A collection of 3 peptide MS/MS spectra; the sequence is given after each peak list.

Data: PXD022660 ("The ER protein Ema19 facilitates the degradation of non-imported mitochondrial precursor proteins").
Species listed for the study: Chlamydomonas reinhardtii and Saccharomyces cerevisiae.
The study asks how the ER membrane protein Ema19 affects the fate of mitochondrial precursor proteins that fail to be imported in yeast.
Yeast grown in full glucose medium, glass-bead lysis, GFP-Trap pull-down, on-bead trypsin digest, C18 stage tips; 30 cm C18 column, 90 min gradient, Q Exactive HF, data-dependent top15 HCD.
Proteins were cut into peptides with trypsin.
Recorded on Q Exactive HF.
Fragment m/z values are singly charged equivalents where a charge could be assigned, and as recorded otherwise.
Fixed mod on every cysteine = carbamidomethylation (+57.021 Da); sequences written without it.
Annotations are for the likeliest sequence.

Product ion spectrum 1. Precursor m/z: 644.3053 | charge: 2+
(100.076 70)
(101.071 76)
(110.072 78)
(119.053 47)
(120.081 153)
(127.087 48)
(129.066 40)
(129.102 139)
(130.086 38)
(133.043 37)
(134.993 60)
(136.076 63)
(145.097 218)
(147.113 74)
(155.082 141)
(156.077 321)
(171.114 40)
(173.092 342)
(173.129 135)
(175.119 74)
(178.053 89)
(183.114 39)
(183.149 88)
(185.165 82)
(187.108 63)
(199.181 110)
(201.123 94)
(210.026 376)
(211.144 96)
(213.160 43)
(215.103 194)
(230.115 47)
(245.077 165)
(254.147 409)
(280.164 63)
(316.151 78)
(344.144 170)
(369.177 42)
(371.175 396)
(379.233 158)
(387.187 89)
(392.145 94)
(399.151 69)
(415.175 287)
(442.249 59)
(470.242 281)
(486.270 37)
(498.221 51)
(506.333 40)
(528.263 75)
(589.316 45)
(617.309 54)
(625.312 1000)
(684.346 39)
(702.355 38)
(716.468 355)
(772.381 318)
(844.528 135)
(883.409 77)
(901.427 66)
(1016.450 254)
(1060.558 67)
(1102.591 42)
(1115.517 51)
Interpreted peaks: y1 (156.077), y3 (415.175), y4 (528.263), y5 (625.312), y6 (772.381), y7 (901.427), y8 (1016.450), y9 (1115.517), b2 (173.092), b4 (387.187), y7-H2O (883.409), b2-H2O (155.082), b3-H2O (254.147), b4-H2O (369.177), b5-H2O (498.221), a2 (145.097), int(TV-CO) (173.129), int(TV-H2O) (183.114), int(PL-CO) (183.149), int(VD-CO) (187.108), int(TV) (201.123), int(PL) (211.144), int(VD) (215.103), int(DE) (245.077), int(TVD) (316.151), int(VDE) (344.144), int(PLC) (371.175), int(DEF) (392.145), int(PLCV) (470.242), imm. H (110.072), imm. F (120.081), imm. C(cam) (133.043)
Peptide: ATVDEFPLCVH
Estimated probability: 0.99
Error: -0.4 ppm
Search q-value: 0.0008
Observed mass: 1286.596 Da
Order not shown by the fragments: A1-T2, C9-V10

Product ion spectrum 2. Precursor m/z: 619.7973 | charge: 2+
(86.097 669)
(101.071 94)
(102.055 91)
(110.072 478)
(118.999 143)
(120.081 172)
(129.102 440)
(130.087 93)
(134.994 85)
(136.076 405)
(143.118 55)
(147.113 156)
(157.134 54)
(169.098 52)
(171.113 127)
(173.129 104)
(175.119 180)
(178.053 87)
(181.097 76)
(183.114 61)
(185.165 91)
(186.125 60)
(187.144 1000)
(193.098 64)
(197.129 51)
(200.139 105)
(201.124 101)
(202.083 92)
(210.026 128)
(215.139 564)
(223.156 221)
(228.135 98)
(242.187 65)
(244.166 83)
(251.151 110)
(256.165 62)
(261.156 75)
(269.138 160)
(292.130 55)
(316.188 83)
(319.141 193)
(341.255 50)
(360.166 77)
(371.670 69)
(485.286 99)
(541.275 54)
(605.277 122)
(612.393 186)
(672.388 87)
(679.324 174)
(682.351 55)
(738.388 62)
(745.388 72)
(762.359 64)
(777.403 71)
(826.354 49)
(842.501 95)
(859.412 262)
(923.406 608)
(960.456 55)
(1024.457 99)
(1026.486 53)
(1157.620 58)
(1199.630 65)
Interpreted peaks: y2 (319.141), y6 (679.324), y7 (826.354), y8 (923.406), y9 (1024.457), b2 (215.139), b3 (316.188), y7-CH4SO (762.359), y8-CH4SO (859.412), y9-CH4SO (960.456), b2-H2O (197.129), a2 (187.144), int(PM(+15.99)GGFV) (605.277), imm. L/I (86.097), imm. H (110.072), imm. F (120.081), imm. Y (136.076)
Peptide: TITPM(+15.99)GGFVHY
Estimated probability: 0.98
Error: -0.1 ppm
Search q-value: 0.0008
Observed mass: 1237.580 Da
Order not shown by the fragments: T1-I2, G6-V9, H10-Y11

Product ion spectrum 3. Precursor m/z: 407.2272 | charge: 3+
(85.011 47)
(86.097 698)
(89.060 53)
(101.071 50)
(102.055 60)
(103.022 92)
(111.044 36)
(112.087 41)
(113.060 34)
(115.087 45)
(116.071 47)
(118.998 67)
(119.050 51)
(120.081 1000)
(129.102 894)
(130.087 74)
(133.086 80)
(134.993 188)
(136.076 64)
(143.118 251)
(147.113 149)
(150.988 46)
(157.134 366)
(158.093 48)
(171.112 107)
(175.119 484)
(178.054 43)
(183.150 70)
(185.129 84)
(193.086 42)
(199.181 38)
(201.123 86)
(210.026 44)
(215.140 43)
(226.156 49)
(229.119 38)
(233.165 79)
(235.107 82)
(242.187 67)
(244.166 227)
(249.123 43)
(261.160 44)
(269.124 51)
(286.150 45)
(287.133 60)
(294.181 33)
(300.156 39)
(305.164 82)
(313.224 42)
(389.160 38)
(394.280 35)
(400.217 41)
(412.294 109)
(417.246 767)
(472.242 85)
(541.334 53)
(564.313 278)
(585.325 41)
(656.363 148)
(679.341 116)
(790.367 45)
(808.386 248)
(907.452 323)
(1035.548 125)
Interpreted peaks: y1 (175.119), y3 (417.246), y4 (564.313), y5 (679.341), y6 (808.386), y7 (907.452), y8 (1035.548), b2 (185.129), b3 (313.224), b4 (412.294), b5 (541.334), b6 (656.363), y1-NH3 (158.093), y2-H2O (286.150), y2-NH3 (287.133), y3-NH3 (400.217), y6-H2O (790.367), b4-H2O (394.280), a2 (157.134), int(VE-CO) (201.123), int(VE) (229.119), int(FL-CO) (233.165), int(LK) (242.187), int(FL) (261.160), int(KVED) (472.242), imm. L/I (86.097), imm. E (102.055), imm. R-NH3 (112.087), imm. F (120.081)
Peptide: ALKVEDFLER
Estimated probability: 0.99
Error: -0.9 ppm
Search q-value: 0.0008
Observed mass: 1218.660 Da
Order not shown by the fragments: A1-L2, L8-E9